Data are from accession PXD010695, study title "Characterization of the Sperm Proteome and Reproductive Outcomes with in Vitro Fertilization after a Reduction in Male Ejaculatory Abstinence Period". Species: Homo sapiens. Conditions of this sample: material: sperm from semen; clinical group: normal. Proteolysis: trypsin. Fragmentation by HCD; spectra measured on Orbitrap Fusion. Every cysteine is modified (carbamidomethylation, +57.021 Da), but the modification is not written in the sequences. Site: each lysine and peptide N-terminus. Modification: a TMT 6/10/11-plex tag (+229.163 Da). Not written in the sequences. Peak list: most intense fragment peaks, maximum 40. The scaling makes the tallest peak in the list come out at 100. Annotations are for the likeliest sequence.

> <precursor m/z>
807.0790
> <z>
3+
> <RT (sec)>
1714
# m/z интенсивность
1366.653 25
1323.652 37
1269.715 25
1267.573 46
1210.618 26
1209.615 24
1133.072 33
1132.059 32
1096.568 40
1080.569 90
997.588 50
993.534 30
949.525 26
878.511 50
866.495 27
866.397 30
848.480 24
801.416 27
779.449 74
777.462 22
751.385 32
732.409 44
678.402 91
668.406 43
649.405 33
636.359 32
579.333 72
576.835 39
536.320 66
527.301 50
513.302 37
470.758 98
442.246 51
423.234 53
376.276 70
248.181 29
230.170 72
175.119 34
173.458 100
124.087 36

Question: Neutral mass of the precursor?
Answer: With 1.00728 as the proton mass, (m/z − 1.00728) × 3 = 2418.215 Da.

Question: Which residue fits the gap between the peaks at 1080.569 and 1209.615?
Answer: gap=129.046; residue=glutamate (E); residue mass=129.043

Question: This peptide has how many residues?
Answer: Its length is 19 residues.

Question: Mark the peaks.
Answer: y1 175.119 | y3 423.234 | y4 536.320 | y5 649.405 | y6 777.462 | y7 878.511 | y8 993.534 | y9 1080.569 | y10 1209.615 | y11 1323.652 | b3 579.333 | b4 678.402 | b5 779.449 | b8 1096.568 | b9 1210.618 | b6-H2O 848.480 | b7-H2O 949.525 | intact tag 230.170

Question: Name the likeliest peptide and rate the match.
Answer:
1) VSYVTSTENESDTQILTFR, probability 99%

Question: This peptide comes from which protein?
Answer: Dynein axonemal heavy chain 6 (DNAH6, Q9C0G6), residues 36 to 54.